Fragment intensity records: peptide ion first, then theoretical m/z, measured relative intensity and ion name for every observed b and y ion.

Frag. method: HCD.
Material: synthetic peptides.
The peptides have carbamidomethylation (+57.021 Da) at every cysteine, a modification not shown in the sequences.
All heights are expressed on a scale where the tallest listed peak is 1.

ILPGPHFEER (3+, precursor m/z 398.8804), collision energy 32
175.119 <0.12> [y1]
227.175 <0.10> [b2]
290.640 <0.01> [y4++]
304.162 <0.10> [y2]
359.169 <0.11> [y5++]
381.719 <0.01> [b7++]
407.696 <0.20> [y6++]
433.204 <0.05> [y3]
436.206 <0.23> [y7++]
484.733 <1.00> [y8++]
541.275 <0.01> [y9++]
580.273 <0.16> [y4]
717.331 <0.09> [y5]
814.384 <0.04> [y6]
871.406 <0.10> [y7]

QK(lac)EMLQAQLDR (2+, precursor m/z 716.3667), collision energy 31
175.119 <0.73> [y1]
290.146 <0.16> [y2]
329.182 <0.29> [b2]
403.230 <0.18> [y3]
422.238 <0.02> [y7++]
458.225 <0.17> [b3]
487.758 <0.02> [y8++]
515.255 <0.01> [b8++]
531.289 <0.25> [y4]
552.279 <0.01> [y9++]
589.265 <0.06> [b4]
602.326 <0.73> [y5]
629.311 <0.01> [b10++]
652.337 <0.03> [y10++]
702.349 <0.03> [b5]
730.384 <0.84> [y6]
843.468 <0.71> [y7]
974.509 <0.61> [y8]
1029.503 <0.01> [b8]
1103.551 <1.00> [y9]
1142.587 <0.01> [b9]
1257.614 <0.01> [b10]
1303.667 <0.08> [y10]

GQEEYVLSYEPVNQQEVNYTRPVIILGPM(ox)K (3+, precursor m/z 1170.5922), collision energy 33
147.113 <0.27> [y1]
186.087 <0.78> [b2]
315.130 <0.52> [b3]
391.201 <0.58> [y3]
444.173 <0.40> [b4]
448.222 <1.00> [y4]
561.307 <0.50> [y5]
607.236 <0.32> [b5]
674.391 <0.25> [y6]
706.304 <0.35> [b6]
1058.565 <0.24> [y18++]
1156.625 <0.88> [y20++]
1221.146 <0.42> [y21++]
1302.678 <0.18> [y22++]
1346.194 <0.31> [y23++]
1402.736 <0.25> [y24++]
1533.802 <0.17> [y26++]

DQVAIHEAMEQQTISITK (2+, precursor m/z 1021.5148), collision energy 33
147.113 <0.20> [y1]
244.093 <1.00> [b2]
248.160 <0.64> [y2]
343.161 <0.92> [b3]
361.245 <0.22> [y3]
414.198 <0.79> [b4]
448.277 <0.61> [y4]
527.282 <0.15> [b5]
561.361 <0.14> [y5]
662.408 <0.13> [y6]
664.341 <0.19> [b6]
741.338 <0.06> [b13++]
758.377 <0.12> [y13++]
790.467 <0.09> [y7]
793.384 <0.30> [b7]
864.421 <0.24> [b8]
995.461 <0.14> [b9]
1047.568 <0.10> [y9]
1124.504 <0.14> [b10]
1178.609 <0.14> [y10]
1249.646 <0.20> [y11]
1252.563 <0.18> [b11]
1378.688 <0.17> [y12]
1515.747 <0.17> [y13]

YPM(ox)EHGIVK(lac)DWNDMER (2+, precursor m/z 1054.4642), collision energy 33
175.119 <0.49> [y1]
261.123 <0.11> [b2]
304.162 <0.04> [y2]
408.159 <0.06> [b3]
435.202 <0.58> [y3]
537.201 <0.10> [b4]
550.229 <0.10> [y4]
664.272 <0.08> [y5]
674.260 <0.13> [b5]
731.282 <0.08> [b6]
786.367 <0.35> [y12++]
844.366 <0.11> [b7]
850.351 <0.92> [y6]
850.888 <0.11> [y13++]
965.378 <0.37> [y7]
972.933 <0.28> [y15++]
1165.494 <0.54> [y8]
1258.577 <0.07> [b10]
1264.563 <0.61> [y9]
1377.647 <0.31> [y10]
1434.668 <1.00> [y11]
1571.727 <0.30> [y12]
1700.770 <0.14> [y13]